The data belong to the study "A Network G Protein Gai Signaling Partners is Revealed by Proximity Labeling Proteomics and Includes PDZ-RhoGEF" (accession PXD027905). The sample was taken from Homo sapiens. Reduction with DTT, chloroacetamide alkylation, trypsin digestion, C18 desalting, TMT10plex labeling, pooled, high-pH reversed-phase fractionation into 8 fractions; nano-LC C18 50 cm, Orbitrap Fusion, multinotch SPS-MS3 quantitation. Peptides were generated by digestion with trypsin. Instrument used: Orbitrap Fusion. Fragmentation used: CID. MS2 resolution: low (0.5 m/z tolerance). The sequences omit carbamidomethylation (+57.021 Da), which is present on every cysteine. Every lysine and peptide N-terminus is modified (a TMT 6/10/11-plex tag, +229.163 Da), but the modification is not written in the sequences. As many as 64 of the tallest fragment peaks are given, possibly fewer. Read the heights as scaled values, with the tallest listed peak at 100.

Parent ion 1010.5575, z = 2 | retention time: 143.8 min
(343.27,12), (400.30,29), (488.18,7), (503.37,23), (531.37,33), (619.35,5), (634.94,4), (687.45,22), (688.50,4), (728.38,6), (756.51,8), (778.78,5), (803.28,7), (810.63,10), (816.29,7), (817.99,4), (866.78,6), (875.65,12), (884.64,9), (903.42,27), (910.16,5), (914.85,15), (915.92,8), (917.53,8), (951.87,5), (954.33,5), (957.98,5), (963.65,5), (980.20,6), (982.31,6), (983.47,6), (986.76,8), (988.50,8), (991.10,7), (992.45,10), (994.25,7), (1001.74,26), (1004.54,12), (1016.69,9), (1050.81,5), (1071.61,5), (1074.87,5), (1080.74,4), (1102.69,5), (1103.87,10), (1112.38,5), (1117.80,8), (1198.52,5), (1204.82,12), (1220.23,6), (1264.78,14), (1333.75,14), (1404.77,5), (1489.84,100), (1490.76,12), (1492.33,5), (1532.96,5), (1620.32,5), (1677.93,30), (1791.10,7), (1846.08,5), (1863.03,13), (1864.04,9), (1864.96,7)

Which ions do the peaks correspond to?
- b1, 343.27
- b2, 400.30
- a3, 503.37
- b3, 531.37
- y6, 687.45
- y6 M+1, 688.50
- a5, 728.38
- b5, 756.51
- a6, 875.65
- b6, 903.42
- y8, 917.53
- a7, 988.50
- p-H2O(2+), 1001.74
- y9, 1004.54
- b7, 1016.69
- y10, 1117.80
- b9, 1204.82
- y11, 1264.78
- b10, 1333.75
- b11, 1404.77
- y13, 1489.84
- y13 M+1, 1490.76
- b12, 1532.96
- y15, 1677.93
- b15, 1846.08

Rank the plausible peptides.
LGMPQFLSTEAQSLLR [0.99]

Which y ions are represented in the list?
y6, y8, y9, y10, y11, y13 and y15.

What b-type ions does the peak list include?
b1, b2, b3, b5, b6, b7, b9, b10, b11, b12 and b15.

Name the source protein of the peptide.
Ribosomal protein S6 kinase alpha-1 (RPS6KA1, Q15418), residues 279 to 294.